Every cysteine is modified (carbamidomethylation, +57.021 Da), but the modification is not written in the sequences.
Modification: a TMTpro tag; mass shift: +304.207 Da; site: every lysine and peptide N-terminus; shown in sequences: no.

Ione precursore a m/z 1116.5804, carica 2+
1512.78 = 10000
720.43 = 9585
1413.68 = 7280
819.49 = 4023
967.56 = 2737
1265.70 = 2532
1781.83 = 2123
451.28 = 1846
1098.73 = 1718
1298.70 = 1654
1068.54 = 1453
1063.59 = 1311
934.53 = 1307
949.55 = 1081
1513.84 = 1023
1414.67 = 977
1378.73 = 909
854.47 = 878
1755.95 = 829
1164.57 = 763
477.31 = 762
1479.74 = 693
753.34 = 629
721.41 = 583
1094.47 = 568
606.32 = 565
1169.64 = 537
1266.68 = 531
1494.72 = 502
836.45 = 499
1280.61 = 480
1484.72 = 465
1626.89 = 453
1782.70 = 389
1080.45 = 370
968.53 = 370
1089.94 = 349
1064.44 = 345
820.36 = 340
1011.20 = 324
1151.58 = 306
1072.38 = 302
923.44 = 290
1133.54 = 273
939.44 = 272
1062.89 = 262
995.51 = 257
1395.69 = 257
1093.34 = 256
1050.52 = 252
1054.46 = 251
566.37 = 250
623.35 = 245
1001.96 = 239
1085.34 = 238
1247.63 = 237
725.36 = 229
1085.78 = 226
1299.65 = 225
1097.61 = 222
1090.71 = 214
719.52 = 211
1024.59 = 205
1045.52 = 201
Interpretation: GDEFTITTEDVPGDK
Match probability: 99%
Close rivals: none close
Mods: only the fixed ones
Chemical formula: C85[13C]14H156N18[15N]4O35
Monoisotopic mass: 2231.1455 Da
Error: +0.4 ppm
Intensity explained: 89%
Protein match: Pyruvate kinase (KY5_5549c, A0A291QGB3)
Taxon: Streptomyces formicae
Order not shown by the fragments: G1-D2
Fragment annotation:
y1	451.28
b2	477.31
y2	566.37
y3	623.35
y4	720.43
y4 isotope	721.41
a4	725.36
b4	753.34
y5	819.49
y5 isotope	820.36
b5-H2O	836.45
b5	854.47
y6	934.53
a6	939.44
b6-H2O	949.55
b6	967.56
b6 isotope	968.53
y7-H2O	1045.52
b7-H2O	1050.52
y7	1063.59
y7 isotope	1064.44
b7	1068.54
b8-H2O	1151.58
y8	1164.57
b8	1169.64
y9-H2O	1247.63
y9	1265.70
y9 isotope	1266.68
b9-H2O	1280.61
b9	1298.70
b9 isotope	1299.65
y10	1378.73
b10-H2O	1395.69
b10	1413.68
b10 isotope	1414.67
y11	1479.74
a11	1484.72
b11-H2O	1494.72
b11	1512.78
b11 isotope	1513.84
y12	1626.89
y13	1755.95
b14	1781.83
b14 isotope	1782.70

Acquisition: This sample is of Streptomyces formicae origin. The sample: material: whole-cell biomass; medium: SFM agar; time: 5 days growth. The protease used was trypsin. Instrument and fragmentation method: Orbitrap Eclipse, CID. Fragment tolerance: 0.5 m/z.